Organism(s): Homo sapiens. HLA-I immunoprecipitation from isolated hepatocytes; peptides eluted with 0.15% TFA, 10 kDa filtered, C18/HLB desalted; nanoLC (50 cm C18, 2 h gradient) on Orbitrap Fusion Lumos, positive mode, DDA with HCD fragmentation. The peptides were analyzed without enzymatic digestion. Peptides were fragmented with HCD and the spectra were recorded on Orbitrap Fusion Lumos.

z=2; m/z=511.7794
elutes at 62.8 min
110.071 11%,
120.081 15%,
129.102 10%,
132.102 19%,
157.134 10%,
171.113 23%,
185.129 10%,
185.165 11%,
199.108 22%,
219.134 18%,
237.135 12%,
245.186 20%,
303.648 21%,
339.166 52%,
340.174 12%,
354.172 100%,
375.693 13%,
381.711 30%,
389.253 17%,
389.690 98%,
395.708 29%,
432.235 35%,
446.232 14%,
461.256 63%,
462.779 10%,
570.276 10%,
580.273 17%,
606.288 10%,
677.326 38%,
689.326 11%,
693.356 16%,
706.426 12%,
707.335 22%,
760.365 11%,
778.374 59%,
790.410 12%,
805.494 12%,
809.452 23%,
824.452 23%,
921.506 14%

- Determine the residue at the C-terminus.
  L/I, leucine or isoleucine.

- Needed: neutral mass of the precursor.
  1021.544 Da [(m/z − 1.00728) × 2].

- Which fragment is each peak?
  132.102 [y1 +L] | 245.186 [y2 +I] | 824.452 [y7] | 921.506 [y8 +P] | 461.256 [y8(2+)] | 199.108 [b2 +TP] | 570.276 [b5 +EEL] | 707.335 [b6 +H] | 354.172 [b6(2+)] | 778.374 [b7 +A] | 389.690 [b7(2+)] | 446.232 [b8(2+) +I] | 689.326 [b6-H2O] | 760.365 [b7-H2O] | 171.113 [a2] | 157.134 [int. AI-CO] | 185.129 [int. AI] | 606.288 [int. PEELH] | 677.326 [int. PEELHA] | 110.071 [imm(H)]

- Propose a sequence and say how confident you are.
  TPEELHAIL [almost certain, 99%]